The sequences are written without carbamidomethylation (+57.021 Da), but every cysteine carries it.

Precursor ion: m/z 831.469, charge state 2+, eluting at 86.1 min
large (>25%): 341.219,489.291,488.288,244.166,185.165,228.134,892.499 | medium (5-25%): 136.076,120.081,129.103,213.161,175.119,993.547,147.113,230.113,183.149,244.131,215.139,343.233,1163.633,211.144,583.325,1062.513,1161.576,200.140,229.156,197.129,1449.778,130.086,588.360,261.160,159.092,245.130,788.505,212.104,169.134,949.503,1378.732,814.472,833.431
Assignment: LVAGGTGITPMYQLIK - confident
Calculated monoisotopic mass: 1660.9222 Da | Matched intensity: 43% | Bond coverage: 6 of 15 | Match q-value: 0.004 | From protein: NADH-cytochrome b5 reductase (MCR1, A0ABP0AKM7) | Residues the ladder does not order: L1-V2, G5-I8, P10-I15
Fragment assignments: y1-H2O (129.103); y1-NH3 (130.086); imm(Y) (136.076); y1 (147.113); a2 (185.165); b2 (213.161); VAG internal (228.134); b4 (341.219); y7 (892.499); y8 (993.547); y13 (1378.732); y14 (1449.778)

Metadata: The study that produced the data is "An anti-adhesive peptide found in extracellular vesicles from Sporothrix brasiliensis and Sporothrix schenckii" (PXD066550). The sample derives from Sporothrix sp. Cleavage enzyme: trypsin. Fragmentation by HCD; spectra measured on Orbitrap Exploris 480.